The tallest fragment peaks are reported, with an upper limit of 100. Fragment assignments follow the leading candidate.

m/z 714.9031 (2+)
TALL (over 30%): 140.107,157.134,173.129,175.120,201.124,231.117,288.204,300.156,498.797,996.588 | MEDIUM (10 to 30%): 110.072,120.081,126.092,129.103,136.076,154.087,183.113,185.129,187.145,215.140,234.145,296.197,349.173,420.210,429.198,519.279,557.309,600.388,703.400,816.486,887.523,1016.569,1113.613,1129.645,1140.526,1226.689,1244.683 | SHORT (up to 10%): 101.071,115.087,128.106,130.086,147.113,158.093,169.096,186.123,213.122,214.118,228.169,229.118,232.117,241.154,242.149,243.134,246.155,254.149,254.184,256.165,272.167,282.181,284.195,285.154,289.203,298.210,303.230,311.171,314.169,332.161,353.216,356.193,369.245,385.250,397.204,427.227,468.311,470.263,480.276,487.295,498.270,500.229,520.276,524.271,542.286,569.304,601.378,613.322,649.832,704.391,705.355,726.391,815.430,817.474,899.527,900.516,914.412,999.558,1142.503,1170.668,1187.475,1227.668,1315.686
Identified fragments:
mz,ion
147.113,y1 +K
234.145,y2 +S
349.173,y3 +D
420.210,y4 +A
519.279,y5 +V
703.400,y6 +K(prop)
816.486,y7 +L
887.523,y8 +A
1016.569,y9 +E
1129.645,y10 +L
1244.683,y11 +D
185.129,b2 +LA
300.156,b3 +D
542.286,b5 +LE
613.322,b6 +A
129.103,y1-H2O
130.086,y1-NH3
524.271,b5-H2O
157.134,a2
429.198,int ADLE
470.263,int K(prop)VAD
Matches:
  LADLEALK(prop)VADSK [90%]
Modifications: propionylation on K8 | Bond coverage: 11 of 12 | Organism: Homo sapiens | Order taken from the database: L1-A2

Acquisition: This one is from Homo sapiens. Total extracts run on SDS-PAGE; histone and SNAP-H3.3 bands excised, propionylated, trypsin digested, C8 StageTip cleaned; C18 nanoLC 50-min gradient, Q Exactive HF DDA top10. Experimental condition: strain: U2OS; material: cells (histone gel bands from total extract). Enzyme used for proteolysis: trypsin. Acquired on Q Exactive HF with HCD.